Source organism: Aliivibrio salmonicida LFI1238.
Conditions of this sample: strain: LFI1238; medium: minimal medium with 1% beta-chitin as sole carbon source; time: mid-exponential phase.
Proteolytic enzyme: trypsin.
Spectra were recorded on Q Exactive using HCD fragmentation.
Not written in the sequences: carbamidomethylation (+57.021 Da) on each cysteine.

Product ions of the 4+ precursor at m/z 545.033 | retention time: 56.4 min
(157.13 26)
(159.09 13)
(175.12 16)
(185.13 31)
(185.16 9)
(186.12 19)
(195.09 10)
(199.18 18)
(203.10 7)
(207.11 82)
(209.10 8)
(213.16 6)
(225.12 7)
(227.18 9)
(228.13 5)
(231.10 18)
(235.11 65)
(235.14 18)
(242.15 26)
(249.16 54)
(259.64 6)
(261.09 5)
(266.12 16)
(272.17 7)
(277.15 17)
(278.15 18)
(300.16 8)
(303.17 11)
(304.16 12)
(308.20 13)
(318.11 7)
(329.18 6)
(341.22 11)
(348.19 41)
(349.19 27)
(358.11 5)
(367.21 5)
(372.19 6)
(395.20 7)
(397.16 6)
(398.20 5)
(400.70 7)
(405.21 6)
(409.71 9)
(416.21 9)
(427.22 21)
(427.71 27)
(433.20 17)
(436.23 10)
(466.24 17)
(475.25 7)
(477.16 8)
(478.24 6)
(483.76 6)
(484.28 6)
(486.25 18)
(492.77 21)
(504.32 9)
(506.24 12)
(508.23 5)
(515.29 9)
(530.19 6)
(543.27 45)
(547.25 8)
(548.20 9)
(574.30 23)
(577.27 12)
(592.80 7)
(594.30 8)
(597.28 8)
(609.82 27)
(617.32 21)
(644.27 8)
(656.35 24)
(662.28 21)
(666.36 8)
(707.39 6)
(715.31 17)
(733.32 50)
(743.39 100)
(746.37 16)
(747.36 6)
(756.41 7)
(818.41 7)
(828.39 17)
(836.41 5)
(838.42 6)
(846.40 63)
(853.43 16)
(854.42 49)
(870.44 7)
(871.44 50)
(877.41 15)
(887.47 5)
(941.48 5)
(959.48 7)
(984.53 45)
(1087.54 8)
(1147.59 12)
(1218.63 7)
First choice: GKTEMDALIAYLQSLGHAMK [confident]
Elemental formula: C95H157N25O29S2
Theoretical neutral mass: 2176.1020 Da
Cleavages seen: 16 of 19
Measured neutral mass: 2176.103 Da
Order not fixed by the main ion series: G1-K2, T3-E4, M19-K20
Fragment matches: 278.15 y2, 349.19 y3, 486.25 y4, 543.27 y5, 656.35 y6, 743.39 y7, 871.44 y8, 436.23 y8^2, 984.53 y9, 492.77 y9^2, 1147.59 y10, 574.30 y10^2, 1218.63 y11, 609.82 y11^2, 666.36 y12^2, 186.12 b2, 416.21 b4, 547.25 b5, 662.28 b6, 733.32 b7, 846.40 b8, 959.48 b9, 853.43 y8-H2O, 854.42 y8-NH3, 427.22 y8-H2O^2, 427.71 y8-NH3^2, 483.76 y9-H2O^2, 398.20 b4-H2O, 644.27 b6-H2O, 715.31 b7-H2O, 828.39 b8-H2O, 941.48 b9-H2O, 818.41 a8, 157.13 int AL-CO, 185.13 int AL, 195.09 int GH, 199.18 int LI-CO, 203.10 int TE-CO, 207.11 int AY-CO, 209.10 int HA, 227.18 int LI, 231.10 int TE, 235.11 int AY, 242.15 int LQ, 249.16 int YL-CO, 261.09 int EM, 266.12 int GHA, 277.15 int YL, 300.16 int DAL, 318.11 int MDA, 329.18 int LQS, 348.19 int IAY, 395.20 int SLGH, 397.16 int GHAM, 405.21 int YLQ, 477.16 int TEMD
Further peaks fit a co-eluting peptide: YVWPPIMEAIEER (3+), giving 175.12 y1, 304.16 y2, 433.20 y3, 617.32 y5, 746.37 y6, 756.41 b6, 877.41 y7, 1087.54 y9